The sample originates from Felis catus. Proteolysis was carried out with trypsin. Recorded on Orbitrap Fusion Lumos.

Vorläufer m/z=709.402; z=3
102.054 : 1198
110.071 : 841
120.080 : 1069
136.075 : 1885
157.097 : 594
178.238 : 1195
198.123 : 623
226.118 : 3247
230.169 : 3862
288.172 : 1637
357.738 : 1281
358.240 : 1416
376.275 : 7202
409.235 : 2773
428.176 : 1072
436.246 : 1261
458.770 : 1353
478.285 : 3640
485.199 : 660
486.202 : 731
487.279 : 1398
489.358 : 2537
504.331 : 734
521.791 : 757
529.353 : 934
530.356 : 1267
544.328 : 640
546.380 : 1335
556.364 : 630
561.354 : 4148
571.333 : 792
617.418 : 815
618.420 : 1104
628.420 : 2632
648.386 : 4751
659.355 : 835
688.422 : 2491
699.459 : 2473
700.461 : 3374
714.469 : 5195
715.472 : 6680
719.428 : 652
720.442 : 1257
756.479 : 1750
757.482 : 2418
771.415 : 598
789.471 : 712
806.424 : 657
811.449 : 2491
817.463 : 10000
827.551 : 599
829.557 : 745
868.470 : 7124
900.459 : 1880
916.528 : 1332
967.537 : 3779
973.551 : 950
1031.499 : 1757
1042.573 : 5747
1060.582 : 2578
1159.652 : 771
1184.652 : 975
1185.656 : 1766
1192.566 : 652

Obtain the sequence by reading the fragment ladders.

The 3+ precursor ion, m/z 709.402, has neutral mass 2125.184 Da.

The y series goes from the C-terminus, and its starting value is water plus a proton (19.018):
y1 376.275: +357.257 = K(+229.16)
y2 504.331: +128.056 = Q
y3 561.354: +57.023 = G
y4 648.386: +87.032 = S
y5 811.449: +163.063 = Y
y6 868.470: +57.021 = G
y7 967.537: +99.067 = V
Last y ion to whole peptide (MH+): 1158.65 = an unread stretch

b ladder (N-terminus first), start = proton (1.007):
b2 478.285: +477.278 = a gap that could be F + T, after taking off the terminal +229.16
b4 688.422: +210.137 = a gap that could be L/I + P
b5 817.463: +129.041 = E
b6 916.528: +99.065 = V
b7 973.551: +57.023 = G
b8 1060.582: +87.031 = S
b9 1159.652: +99.070 = V

What the steps support is (477.278 Da)(210.137 Da)EVGSVVGYSGQK[+229.1629]; they leave the rest open.

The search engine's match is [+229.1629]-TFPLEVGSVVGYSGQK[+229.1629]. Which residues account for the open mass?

[+229.1629]-TF weighs 477.279, for the gap of 477.278.
PL weighs 210.137, for the gap of 210.137.
Its calculated mass is 2125.183 Da, and the precursor gives 2125.184.

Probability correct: 99%
Peaks accounted for: 102.054 imm E; 120.080 imm F; 136.075 imm Y; 157.097 VG internal; 230.169 intact tag; 376.275 y1; 478.285 b2; 504.331 y2; 544.328 y3-NH3; 561.354 y3; 648.386 y4; 688.422 b4; 789.471 a5; 811.449 y5; 817.463 b5; 868.470 y6; 916.528 b6; 967.537 y7; 973.551 b7; 1042.573 b8-H2O; 1060.582 b8; 1159.652 b9
Likely interfering peptide: [+229.1629]-VTVVAGPSQDIIPQLK[+229.1629], charge 3, m/z 708.43; its peaks: 489.358 y2; 529.353 b3; 617.418 y3; 628.420 b4; 699.459 b5; 714.469 y4; 756.479 b6; 827.551 y5